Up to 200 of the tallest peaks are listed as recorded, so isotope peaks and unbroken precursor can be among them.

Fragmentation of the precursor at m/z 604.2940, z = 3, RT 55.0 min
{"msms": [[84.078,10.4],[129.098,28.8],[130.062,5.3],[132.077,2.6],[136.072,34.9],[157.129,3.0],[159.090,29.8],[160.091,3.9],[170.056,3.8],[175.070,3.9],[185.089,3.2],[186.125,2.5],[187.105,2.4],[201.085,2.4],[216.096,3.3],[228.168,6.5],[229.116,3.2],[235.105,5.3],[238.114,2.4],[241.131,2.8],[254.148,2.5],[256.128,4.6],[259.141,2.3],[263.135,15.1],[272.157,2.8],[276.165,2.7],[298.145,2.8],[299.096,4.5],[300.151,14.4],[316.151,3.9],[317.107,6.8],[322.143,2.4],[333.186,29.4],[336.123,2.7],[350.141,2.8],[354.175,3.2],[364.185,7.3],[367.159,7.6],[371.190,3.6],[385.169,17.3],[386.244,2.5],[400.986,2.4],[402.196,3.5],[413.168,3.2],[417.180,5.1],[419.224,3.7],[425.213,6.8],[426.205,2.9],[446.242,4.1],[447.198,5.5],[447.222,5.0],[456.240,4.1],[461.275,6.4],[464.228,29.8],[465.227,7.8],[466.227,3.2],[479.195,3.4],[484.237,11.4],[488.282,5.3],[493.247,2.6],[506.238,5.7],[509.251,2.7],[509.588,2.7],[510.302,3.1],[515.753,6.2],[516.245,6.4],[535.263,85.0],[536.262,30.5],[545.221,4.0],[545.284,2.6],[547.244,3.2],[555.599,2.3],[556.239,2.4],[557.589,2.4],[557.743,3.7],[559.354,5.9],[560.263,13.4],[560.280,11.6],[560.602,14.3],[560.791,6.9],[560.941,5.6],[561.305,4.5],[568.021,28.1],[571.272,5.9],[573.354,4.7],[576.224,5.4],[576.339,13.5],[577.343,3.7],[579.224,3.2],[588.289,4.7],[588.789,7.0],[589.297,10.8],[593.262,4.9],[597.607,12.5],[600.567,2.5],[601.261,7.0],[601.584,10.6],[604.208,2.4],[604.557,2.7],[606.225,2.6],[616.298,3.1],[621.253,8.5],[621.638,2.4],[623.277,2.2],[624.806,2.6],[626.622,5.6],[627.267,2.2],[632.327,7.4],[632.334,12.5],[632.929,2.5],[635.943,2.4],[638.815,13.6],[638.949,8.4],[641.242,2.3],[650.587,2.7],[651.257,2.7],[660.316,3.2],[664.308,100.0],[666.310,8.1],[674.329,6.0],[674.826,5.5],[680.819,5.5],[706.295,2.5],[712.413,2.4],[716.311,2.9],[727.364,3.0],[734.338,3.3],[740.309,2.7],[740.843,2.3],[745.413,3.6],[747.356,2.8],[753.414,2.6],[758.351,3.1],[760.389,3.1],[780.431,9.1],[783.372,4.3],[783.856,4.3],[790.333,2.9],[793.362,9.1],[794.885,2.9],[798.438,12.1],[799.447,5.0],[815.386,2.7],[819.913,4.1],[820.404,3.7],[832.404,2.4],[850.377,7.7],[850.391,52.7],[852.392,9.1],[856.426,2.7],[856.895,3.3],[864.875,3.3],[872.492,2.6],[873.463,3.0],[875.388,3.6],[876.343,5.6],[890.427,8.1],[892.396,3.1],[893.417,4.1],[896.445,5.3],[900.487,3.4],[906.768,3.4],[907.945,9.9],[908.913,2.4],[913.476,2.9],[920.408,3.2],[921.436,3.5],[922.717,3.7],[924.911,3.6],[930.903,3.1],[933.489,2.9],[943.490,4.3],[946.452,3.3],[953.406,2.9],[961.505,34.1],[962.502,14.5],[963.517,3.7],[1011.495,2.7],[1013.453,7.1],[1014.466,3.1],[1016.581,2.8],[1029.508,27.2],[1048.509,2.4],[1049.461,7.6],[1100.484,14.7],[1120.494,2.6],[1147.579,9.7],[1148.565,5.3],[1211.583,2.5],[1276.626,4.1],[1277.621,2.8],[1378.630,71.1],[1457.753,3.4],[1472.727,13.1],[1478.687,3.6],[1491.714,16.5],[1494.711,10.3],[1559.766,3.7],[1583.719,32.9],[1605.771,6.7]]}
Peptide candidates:
#1 VKPGTEVSYWEAMGTR: very strong
Calculated monoisotopic mass: 1809.8720 Da
Mass error: -6.5 ppm
Share of listed intensity explained: 40%
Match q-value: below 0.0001
Taxon: Cuniculiplasma divulgatum
Measured neutral mass: 1809.860 Da
Residues whose order the peaks leave open: P3-V7, T15-R16
Ions assigned: 276.165 y(2) +TR | 333.186 y(3) +G | 464.228 y(4) +M | 535.263 y(5) +A | 664.308 y(6) +E | 850.391 y(7) +W | 1013.453 y(8) +Y | 1100.484 y(9) +S | 1583.719 y(14) | 571.272 y(15)+++ +K | 228.168 b(2) +VK | 798.438 b(8) | 961.505 b(9) +Y | 1147.579 b(10) +W | 1276.626 b(11) +E | 638.815 b(11)++ | 674.329 b(12)++ +A | 1478.687 b(13) +M | 259.141 y(2)-NH3 | 447.198 y(4)-NH3 | 417.180 y(7)-NH3++ | 783.856 y(14)-NH3++ | 780.431 b(8)-H2O | 943.490 b(9)-H2O | 201.085 internal EA | 256.128 internal PGT | 316.151 internal EVS | 385.169 internal PGTE | 479.195 internal YWE | 159.090 imm W | 160.091 imm W iso1 | 465.227 y(4) iso1 | 466.227 y(4) iso2 | 536.262 y(5) iso1 | 674.826 b(12)++ iso1 | 799.447 b(8) iso1 | 962.502 b(9) iso1 | 1277.621 b(11) iso1

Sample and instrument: Sample from Cuniculiplasma divulgatum. The study asks how the acidophilic archaeon Cuniculiplasma divulgatum responds to a short cold shock. Triplicate exponential cultures grown at 37 °C were split; one half was placed at 0 °C for 3 h while the other half stayed at 37 °C, and intracellular proteomes were compared by label-free quantification. Cells bead-beaten in ammonium bicarbonate with protease inhibitors; RapiGest denaturation, DTT/iodoacetamide, overnight trypsin digestion; glycophosphorylase B standard spiked; nanoACQUITY UPLC with SYNAPT G2-Si label-free quantification. Sample conditions: strain: S5 (JCM 30642T); material: cells; medium: modified DSMZ medium 88. Cleavage enzyme: trypsin.